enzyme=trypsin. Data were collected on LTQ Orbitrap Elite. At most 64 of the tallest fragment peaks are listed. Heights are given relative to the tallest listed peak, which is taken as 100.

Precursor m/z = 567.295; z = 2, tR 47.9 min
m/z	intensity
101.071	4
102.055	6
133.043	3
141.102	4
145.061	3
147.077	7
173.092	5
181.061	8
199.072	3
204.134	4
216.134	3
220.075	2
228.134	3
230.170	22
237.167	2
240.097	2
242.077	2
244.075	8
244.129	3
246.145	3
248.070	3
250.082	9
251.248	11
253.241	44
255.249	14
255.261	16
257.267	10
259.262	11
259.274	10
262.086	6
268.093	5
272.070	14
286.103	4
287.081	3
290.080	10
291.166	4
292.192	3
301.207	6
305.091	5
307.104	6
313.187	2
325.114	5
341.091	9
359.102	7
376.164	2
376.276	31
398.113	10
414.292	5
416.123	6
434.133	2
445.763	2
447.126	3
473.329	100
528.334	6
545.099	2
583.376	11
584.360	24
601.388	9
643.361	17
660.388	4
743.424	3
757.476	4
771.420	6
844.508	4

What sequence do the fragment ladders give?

The precursor m/z of 567.295 at charge 2+ translates to a neutral mass of 1132.575 Da.

y series read C-terminus first; origin at water plus a proton (19.018):
y1 376.276: +357.258 = K(+229.16)
y2 473.329: +97.053 = P
y3 601.388: +128.059 = Q
y ion 757.476: +156.088 = possibly R, or G + V (order not shown)
y ion 844.508: +87.032 = S
Step from the last y ion to MH+: 289.07 = possibly C(+57.02) + E (order not shown)

b ions read from the N-terminal end; the starting point is a proton (1.007):
b2 290.080: +289.073 = possibly C(+57.02) + E (order not shown)
b4 434.133: +144.053 = possibly G + S (order not shown)

Across the two ladders, b 434.133 to the complement of y 757.476: 57.02 = G
Across the two ladders, b 434.133 to the complement of y 601.388: 99.07 = V

So far the sequence reads {289.073}SGVQPK[TMT6plex], with masses in place of the unread parts.

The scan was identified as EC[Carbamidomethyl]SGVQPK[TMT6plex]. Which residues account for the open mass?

EC[Carbamidomethyl] accounts for the 289.073 gap (calc. 289.073).
The whole peptide comes to 1132.575 Da, against 1132.575 measured.

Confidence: very strong
Fragment annotation: [(376.276, "y(1)"), (473.329, "y(2)"), (601.388, "y(3)"), (757.476, "y(5)"), (844.508, "y(6)"), (290.080, "b(2)"), (434.133, "b(4)"), (583.376, "y(3)-H2O"), (584.360, "y(3)-NH3"), (272.070, "b(2)-H2O"), (359.102, "b(3)-H2O"), (416.123, "b(4)-H2O"), (102.055, "a(1)"), (262.086, "a(2)"), (244.129, "int SGV"), (287.081, "int C[Carbamidomethyl]SG-H2O"), (305.091, "int C[Carbamidomethyl]SG"), (101.071, "Q immonium"), (133.043, "C(cam) immonium"), (230.170, "intact tag")]